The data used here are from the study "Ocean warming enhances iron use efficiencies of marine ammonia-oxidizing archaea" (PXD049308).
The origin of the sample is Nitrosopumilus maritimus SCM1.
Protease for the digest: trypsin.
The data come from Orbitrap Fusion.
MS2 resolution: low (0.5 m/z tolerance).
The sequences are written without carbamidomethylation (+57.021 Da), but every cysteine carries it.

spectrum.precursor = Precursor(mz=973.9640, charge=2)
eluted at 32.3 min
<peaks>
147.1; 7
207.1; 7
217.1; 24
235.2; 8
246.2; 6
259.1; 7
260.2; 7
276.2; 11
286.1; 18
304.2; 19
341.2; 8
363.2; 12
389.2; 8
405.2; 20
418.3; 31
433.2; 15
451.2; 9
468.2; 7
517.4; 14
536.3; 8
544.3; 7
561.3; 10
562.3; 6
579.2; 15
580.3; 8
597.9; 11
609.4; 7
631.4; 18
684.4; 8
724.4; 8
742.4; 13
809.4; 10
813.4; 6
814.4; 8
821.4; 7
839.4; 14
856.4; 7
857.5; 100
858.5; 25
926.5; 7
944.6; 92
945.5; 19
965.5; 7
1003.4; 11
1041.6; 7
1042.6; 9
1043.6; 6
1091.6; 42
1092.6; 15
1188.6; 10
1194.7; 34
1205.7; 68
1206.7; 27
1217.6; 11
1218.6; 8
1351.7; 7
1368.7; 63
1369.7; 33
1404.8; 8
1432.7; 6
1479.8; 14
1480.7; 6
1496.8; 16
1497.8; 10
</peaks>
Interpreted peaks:
m/z 147.1: y(1)
m/z 260.2: y(2)
m/z 418.3: y(4)
m/z 517.4: y(5)
m/z 631.4: y(6)
m/z 857.5: y(8)
m/z 944.6: y(9)
m/z 1091.6: y(10)
m/z 1205.7: y(11)
m/z 1368.7: y(12)
m/z 1496.8: y(13)
m/z 217.1: b(2)
m/z 304.2: b(3)
m/z 451.2: b(4)
m/z 579.2: b(5)
m/z 742.4: b(6)
m/z 856.4: b(7)
m/z 1003.4: b(8)
m/z 926.5: y(9)-18
m/z 1188.6: y(11)-17
m/z 1351.7: y(12)-17
m/z 1479.8: y(13)-17
m/z 813.4: y(14)-18^2+
m/z 286.1: b(3)-18
m/z 433.2: b(4)-18
m/z 561.3: b(5)-18
m/z 724.4: b(6)-18
m/z 276.2: a(3)
m/z 839.4: b(7)-17 or y(8)-18
m/z 858.5: y(8) iso1
m/z 945.5: y(9) iso1
m/z 1092.6: y(10) iso1
m/z 1206.7: y(11) iso1
m/z 1369.7: y(12) iso1
m/z 1480.7: y(13)-17 iso1
m/z 1497.8: y(13) iso1
First choice: TDSFQYNFSPENVGTIK
Est. probability: 99%
Other possibilities: n/a
Mods: none
Monoisotopic mass: 1945.9058 Da
Share of listed intensity explained: 76%
Cleavages seen: 13 of 16
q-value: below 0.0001
Taxon: Nitrosopumilus maritimus
Observed mass: 1945.913 Da